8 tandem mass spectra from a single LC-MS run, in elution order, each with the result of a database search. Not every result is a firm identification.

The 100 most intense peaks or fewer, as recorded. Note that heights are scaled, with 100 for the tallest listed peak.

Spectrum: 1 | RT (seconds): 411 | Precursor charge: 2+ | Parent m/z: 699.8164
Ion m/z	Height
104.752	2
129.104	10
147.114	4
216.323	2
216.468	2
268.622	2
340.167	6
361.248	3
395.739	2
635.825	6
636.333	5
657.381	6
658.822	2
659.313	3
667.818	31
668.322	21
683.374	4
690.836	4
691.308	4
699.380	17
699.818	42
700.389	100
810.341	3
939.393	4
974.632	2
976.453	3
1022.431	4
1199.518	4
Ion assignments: 129.10 y1-H2O, 147.11 y1, 667.82 p-CH4SO(2+), 668.32 p-CH4SO(2+)+i, 691.31 p-NH3(2+), 699.82 p(2+), 810.34 y7, 976.45 b9
Sequences that fit:
- KALM[+15.9949]ETNGDM[+15.9949]EK (strong, 90%)
Measured neutral mass: 1397.618 Da

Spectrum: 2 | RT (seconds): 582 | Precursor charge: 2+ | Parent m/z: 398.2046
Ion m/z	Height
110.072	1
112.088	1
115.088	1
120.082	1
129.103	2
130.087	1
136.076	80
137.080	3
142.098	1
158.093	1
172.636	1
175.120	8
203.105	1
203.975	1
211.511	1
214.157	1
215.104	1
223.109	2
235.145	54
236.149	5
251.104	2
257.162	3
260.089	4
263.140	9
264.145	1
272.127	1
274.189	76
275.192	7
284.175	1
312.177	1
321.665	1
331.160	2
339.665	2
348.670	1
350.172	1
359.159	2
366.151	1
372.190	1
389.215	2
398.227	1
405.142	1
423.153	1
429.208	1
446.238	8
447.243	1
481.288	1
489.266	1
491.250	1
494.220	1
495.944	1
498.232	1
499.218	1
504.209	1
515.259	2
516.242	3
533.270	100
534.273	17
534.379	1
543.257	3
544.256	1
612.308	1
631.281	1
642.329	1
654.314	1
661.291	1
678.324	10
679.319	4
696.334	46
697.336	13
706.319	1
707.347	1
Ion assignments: 112.09 Imm-R-NH3, 136.08 Imm-Y, 137.08 Imm-Y+i, 158.09 y1-NH3, 175.12 y1, 215.10 internal DV, 223.11 internal YS-CO, 235.15 a2, 236.15 a2+i, 251.10 internal YS, 257.16 y2-NH3, 260.09 internal SGD, 263.14 b2, 264.15 b2+i, 272.13 internal GDV, 274.19 y2, 275.19 y2+i, 339.67 y6-H2O(2+), 348.67 y6(2+), 350.17 b3, 359.16 internal SGDV, 372.19 y3-NH3, 389.22 y3, 423.15 internal YSGD, 429.21 y4-NH3, 446.24 y4, 447.24 y4+i, 504.21 b5-H2O, 515.26 y5-H2O, 516.24 y5-NH3, 533.27 y5, 534.27 y5+i, 678.32 y6-H2O, 696.33 y6, 697.34 y6+i
Sequences that fit:
- VYSGDVR (very strong, 99%)
Measured neutral mass: 794.395 Da

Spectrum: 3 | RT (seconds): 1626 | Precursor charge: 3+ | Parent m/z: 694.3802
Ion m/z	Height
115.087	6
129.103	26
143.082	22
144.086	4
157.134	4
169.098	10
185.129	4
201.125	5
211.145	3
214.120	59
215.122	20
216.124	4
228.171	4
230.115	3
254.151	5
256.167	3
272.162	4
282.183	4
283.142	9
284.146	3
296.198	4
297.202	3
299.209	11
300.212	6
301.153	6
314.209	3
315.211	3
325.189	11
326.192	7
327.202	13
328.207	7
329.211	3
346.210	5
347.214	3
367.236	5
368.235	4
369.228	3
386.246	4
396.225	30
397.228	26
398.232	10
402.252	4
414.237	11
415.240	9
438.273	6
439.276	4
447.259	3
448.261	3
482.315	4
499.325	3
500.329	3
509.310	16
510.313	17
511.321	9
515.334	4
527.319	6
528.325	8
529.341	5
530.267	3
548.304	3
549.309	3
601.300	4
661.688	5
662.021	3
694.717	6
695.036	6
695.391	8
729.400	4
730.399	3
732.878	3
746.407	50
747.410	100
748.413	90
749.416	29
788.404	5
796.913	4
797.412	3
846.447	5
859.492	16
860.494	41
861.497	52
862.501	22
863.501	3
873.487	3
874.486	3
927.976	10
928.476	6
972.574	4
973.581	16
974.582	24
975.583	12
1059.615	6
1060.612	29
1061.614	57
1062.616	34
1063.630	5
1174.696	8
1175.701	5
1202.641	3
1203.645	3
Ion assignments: 211.15 b2-NH3, 228.17 b2, 402.25 y3, 515.33 y4, 873.49 y7, 874.49 y7+i, 1202.64 y10, 1203.65 y10+i
Sequences that fit:
- VKYVQNFTDIDDKIINR (strong, 90%)
Measured neutral mass: 2080.119 Da
Likely co-fragmented peptide: AAALSIIPTTTGAAK, 2+, precursor 693.41. Ions: 143.08 b2, 214.12 b3, 327.20 b4, 346.21 y4, 414.24 b5, 447.26 y5, 527.32 b6, 548.30 y6, 746.41 y8, 859.49 y9, 972.57 y10, 1059.62 y11

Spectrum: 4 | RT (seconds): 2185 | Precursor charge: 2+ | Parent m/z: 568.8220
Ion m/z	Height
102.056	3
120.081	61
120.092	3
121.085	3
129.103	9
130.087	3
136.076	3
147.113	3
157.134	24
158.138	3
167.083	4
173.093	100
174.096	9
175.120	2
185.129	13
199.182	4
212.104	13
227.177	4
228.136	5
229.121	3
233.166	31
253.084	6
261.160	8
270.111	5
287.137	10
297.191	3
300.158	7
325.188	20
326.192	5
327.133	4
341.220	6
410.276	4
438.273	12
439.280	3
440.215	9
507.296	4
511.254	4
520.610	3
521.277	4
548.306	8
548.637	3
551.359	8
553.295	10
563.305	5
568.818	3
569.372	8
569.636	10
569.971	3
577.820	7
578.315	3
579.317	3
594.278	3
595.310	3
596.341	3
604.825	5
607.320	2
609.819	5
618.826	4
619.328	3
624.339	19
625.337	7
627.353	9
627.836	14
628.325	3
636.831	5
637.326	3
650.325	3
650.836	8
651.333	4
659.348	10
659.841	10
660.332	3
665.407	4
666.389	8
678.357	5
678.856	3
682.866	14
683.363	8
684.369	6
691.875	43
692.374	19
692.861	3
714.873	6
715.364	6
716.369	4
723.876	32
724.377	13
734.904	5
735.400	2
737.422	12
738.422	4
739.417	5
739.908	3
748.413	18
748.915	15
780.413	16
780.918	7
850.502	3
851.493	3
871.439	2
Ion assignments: 102.06 Imm-E, 129.10 y1-H2O, 130.09 y1-NH3, 136.08 Imm-Y, 147.11 y1, 173.09 b2, 174.10 b2+i, 568.82 p(2+), 607.32 y5-NH3, 624.34 y5, 625.34 y5+i, 659.35 b6-NH3, 737.42 y6, 738.42 y6+i
Sequences that fit:
- TAINLYEKGK (strong, 85%)
- TANILYEKGK (very weak, 5%)
Measured neutral mass: 1135.629 Da

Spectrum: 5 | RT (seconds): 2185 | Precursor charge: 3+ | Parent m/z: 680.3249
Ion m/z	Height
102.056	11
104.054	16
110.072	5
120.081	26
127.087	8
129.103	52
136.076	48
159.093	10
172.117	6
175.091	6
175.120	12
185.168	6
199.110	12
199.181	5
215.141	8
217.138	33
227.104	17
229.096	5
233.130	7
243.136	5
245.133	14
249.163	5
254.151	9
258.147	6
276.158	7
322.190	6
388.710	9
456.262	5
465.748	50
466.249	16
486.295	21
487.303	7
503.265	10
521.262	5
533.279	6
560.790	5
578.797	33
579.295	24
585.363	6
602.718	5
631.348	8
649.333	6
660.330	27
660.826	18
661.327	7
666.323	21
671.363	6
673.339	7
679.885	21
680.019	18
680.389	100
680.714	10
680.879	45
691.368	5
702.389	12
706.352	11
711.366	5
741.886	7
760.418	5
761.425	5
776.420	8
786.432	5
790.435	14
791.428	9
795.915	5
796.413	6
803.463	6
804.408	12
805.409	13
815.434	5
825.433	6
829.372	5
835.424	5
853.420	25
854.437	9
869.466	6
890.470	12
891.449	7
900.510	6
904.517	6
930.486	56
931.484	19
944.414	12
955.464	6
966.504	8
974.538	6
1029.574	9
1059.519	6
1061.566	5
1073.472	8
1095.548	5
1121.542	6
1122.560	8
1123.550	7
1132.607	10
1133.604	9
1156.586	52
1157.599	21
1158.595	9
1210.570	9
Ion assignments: 102.06 Imm-E, 120.08 Imm-F, 136.08 Imm-Y, 175.12 y1, 503.27 y4, 649.33 b5, 666.32 y5, 706.35 b6, 825.43 a7, 829.37 y6, 835.42 b7-H2O, 853.42 b7, 944.41 y7, 966.50 b8, 1073.47 y8, 1095.55 b9, 1210.57 b10
Sequences that fit:
- DIRTYGFLEDYYQEAR (very strong, 99%)
Measured neutral mass: 2037.953 Da
Likely co-fragmented peptide: MLLEKTIAEVGTLYPEPMAEAQKR, 4+, precursor 680.36. Ions: 245.13 b2, 702.39 y6, 930.49 y8, 1029.57 b9, 1156.59 y10

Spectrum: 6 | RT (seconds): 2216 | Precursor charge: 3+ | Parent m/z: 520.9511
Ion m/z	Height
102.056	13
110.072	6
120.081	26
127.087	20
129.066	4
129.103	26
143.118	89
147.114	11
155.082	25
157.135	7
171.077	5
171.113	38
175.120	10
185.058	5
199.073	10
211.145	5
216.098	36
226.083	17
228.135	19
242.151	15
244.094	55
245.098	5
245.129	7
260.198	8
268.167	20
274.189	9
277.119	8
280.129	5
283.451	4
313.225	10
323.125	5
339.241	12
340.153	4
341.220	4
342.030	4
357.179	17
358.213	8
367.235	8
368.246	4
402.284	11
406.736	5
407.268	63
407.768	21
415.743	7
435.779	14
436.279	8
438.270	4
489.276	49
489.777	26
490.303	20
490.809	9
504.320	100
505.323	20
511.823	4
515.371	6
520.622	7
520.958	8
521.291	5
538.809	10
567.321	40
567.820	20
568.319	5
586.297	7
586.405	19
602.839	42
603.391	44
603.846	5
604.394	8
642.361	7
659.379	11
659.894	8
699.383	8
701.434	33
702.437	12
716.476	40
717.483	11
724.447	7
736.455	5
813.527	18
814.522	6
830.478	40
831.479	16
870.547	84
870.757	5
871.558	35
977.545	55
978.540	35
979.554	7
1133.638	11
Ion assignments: 102.06 Imm-E, 120.08 Imm-F, 175.12 y1, 216.10 a2, 226.08 b2-H2O, 242.15 internal LAG, 244.09 b2, 245.10 b2+i, 274.19 y2, 313.23 internal ALK, 340.15 b3-NH3, 341.22 internal LAGV, 357.18 b3, 402.28 y3, 406.74 y7-H2O(2+), 415.74 y7(2+), 489.28 y8(2+), 489.78 y8(2+)+i, 515.37 y4, 538.81 y9(2+), 567.32 y10(2+), 567.82 y10(2+)+i, 568.32 y10(2+)+2i, 586.41 y5, 602.84 y11(2+), 659.38 y12(2+), 701.43 y6, 702.44 y6+i, 830.48 y7, 831.48 y7+i, 977.55 y8, 978.54 y8+i, 1133.64 y10
Sequences that fit:
- NELAGVFEDALKVR (very strong, 99%)
Measured neutral mass: 1559.831 Da
Likely co-fragmented peptide: AVGPLVPFLK, 2+, precursor 520.83. Ions: 147.11 y1, 171.11 b2, 228.14 b3, 260.20 y2, 407.27 y3, 438.27 b5, 504.32 y4, 603.39 y5, 716.48 y6, 813.53 y7, 870.55 y8

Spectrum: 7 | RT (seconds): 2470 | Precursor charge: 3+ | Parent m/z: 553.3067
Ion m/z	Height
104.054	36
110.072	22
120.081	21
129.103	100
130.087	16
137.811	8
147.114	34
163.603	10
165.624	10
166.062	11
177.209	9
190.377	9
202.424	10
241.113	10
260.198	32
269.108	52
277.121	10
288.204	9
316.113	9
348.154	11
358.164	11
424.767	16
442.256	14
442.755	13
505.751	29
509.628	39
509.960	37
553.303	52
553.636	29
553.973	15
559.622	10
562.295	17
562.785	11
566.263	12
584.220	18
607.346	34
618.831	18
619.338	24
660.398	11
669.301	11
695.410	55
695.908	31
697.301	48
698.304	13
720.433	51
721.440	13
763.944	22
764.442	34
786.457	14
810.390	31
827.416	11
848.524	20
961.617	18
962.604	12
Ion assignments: 104.05 Imm-M, 110.07 Imm-H, 120.08 Imm-F, 129.10 y1-H2O, 130.09 y1-NH3, 147.11 y1, 241.11 a2, 260.20 y2, 269.11 b2, 277.12 internal FE, 358.16 internal DEL, 424.77 y7(2+), 509.63 y13(3+), 509.96 y13(3+)+i, 584.22 b5, 607.35 y5, 695.41 y12(2+), 695.91 y12(2+)+i, 697.30 b6, 698.30 b6+i, 720.43 y6, 721.44 y6+i, 763.94 y13(2+), 764.44 y13(2+)+i, 810.39 b7, 848.52 y7, 961.62 y8
Sequences that fit:
- MHADELLKLAFELK (very strong, 99%)
Measured neutral mass: 1656.898 Da

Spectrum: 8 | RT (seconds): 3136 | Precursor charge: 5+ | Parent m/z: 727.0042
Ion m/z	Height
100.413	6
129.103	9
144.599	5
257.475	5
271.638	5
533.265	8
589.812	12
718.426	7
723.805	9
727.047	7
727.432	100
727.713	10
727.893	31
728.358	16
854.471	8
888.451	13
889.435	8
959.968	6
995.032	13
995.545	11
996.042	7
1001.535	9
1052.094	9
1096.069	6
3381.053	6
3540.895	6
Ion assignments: 888.45 b8, 995.03 y18(2+), 1001.54 b9
Sequences that fit:
- KAM[+15.9949]LEDIAILTGGTVISEELGLKLDKATIDMLGR (weak, 60%)
- another sequence or form (weak, 40%)
Measured neutral mass: 3629.985 Da

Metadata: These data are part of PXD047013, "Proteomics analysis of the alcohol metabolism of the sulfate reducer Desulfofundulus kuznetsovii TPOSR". Organism: Desulfofundulus sp. TPOSR. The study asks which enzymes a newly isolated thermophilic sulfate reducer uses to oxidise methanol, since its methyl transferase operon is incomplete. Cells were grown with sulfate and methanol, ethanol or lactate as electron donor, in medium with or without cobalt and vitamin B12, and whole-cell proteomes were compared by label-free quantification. Experimental condition: strain: TPOSR (DSM 110707); genome: GCF_011393055.1; material: cells; treatment: lactate (20 mM) as electron donor; time: mid-exponential phase. Proteins were cut into peptides with trypsin. The mass spectrometer used was Orbitrap Exploris 480, with HCD as the fragmentation method.